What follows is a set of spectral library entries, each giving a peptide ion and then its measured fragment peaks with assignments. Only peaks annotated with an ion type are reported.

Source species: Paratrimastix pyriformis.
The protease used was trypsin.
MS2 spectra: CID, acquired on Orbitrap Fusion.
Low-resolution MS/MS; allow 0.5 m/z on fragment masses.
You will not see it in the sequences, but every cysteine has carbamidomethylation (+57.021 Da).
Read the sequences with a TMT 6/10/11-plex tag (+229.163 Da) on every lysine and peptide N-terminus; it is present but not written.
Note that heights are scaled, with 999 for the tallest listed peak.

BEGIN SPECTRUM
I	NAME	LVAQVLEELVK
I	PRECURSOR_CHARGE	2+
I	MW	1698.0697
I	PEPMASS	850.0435
MZ	Int.	annotation
315.23	147	a1
343.34	413	b1
376.30	546	y1
414.38	66	a2
442.36	403	b2
475.33	376	y2
513.32	309	b3
530.32	87	y7^2
588.47	463	y3
613.39	73	a4
641.41	766	b4
717.39	419	y4
740.53	967	b5
828.46	172	y5-H2O
840.97	244	precursor-H2O^2
853.64	130	b6
959.68	999	y6
982.64	354	b7
1058.71	449	y7
1111.75	568	b8
1112.91	75	b8 M+1
1169.90	75	y8-NH3
1186.83	270	y8
1225.01	582	b9
1257.88	712	y9
1258.93	69	y9 M+1
1323.94	460	b10
1356.96	508	y10
1357.96	97	y10 M+1
END SPECTRUM
Match confidence: 99%

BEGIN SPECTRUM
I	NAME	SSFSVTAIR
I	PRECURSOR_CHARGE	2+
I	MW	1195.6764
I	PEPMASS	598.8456
MZ	Int.	annotation
175.10	157	y1
271.30	156	y5-H2O^2 or y2-NH3
317.31	160	b1
551.28	144	b3
559.33	132	y5
589.80	999	precursor-H2O^2
638.28	206	b4
646.43	165	y6
737.35	360	b5
793.47	220	y7
838.41	354	b6
880.48	318	y8
891.52	255	b7-H2O
909.55	712	b7
1022.71	593	b8
END SPECTRUM
Match confidence: 99%

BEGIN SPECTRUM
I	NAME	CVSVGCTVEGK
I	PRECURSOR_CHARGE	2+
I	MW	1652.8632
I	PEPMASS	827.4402
MZ	Int.	annotation
362.26	281	a1
390.22	734	b1
391.19	240	b1 M+1
433.36	999	y2
434.40	201	y2 M+1
461.29	260	a2
489.27	473	b2
562.32	485	y3
563.35	237	y3 M+1
576.30	702	b3
577.28	294	b3 M+1
657.33	330	b4-H2O
675.30	461	b4
732.32	191	b5
762.39	273	y5
979.51	904	y7
1078.61	207	y8
1165.72	525	y9
1221.67	361	b9
1264.79	248	y10
END SPECTRUM
Match confidence: 99%